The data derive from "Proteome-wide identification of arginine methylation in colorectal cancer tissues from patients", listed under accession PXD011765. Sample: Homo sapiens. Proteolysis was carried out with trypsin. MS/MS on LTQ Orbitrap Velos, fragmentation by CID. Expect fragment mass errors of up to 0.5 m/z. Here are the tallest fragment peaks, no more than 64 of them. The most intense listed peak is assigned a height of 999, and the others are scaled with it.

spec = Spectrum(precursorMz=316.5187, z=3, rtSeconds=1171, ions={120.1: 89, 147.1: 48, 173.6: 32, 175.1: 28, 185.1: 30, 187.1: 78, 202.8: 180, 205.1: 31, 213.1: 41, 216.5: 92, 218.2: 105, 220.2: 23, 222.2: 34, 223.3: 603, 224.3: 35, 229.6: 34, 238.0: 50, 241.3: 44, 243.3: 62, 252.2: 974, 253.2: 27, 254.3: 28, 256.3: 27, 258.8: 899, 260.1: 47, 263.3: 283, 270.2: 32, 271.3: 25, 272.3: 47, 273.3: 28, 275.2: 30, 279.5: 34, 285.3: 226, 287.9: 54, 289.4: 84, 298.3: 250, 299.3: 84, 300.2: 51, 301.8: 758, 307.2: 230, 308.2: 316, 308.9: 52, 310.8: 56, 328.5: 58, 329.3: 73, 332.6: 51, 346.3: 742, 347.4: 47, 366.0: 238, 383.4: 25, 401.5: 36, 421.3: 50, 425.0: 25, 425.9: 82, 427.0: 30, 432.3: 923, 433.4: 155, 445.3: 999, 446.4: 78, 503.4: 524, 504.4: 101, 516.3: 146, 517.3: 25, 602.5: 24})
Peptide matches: {"R(+14.02)GGFAVQAK": "99%"}
Modifications: methylation on R1
Chemical formula: C42H70N14O11
Matched intensity: 72%
Protein match: Ribosome biogenesis protein BRX1 homolog (BRIX1, Q8TDN6)
Location: 9-17
Neutral mass: 946.534 Da
Residues the ladder does not order: R1-G3, A8-K9
Annotated peaks: 218.2 -> y2, 346.3 -> y3, 445.3 -> y4, 223.3 -> y4^2, 516.3 -> y5, 258.8 -> y5^2, 285.3 -> b3, 432.3 -> b4, 503.4 -> b5, 252.2 -> b5^2, 602.5 -> b6, 301.8 -> b6^2, 366.0 -> b7^2, 329.3 -> y3-17, 120.1 -> immonium F, 433.4 -> b4 13C, 446.4 -> y4 13C, 504.4 -> b5 13C, 517.3 -> y5 13C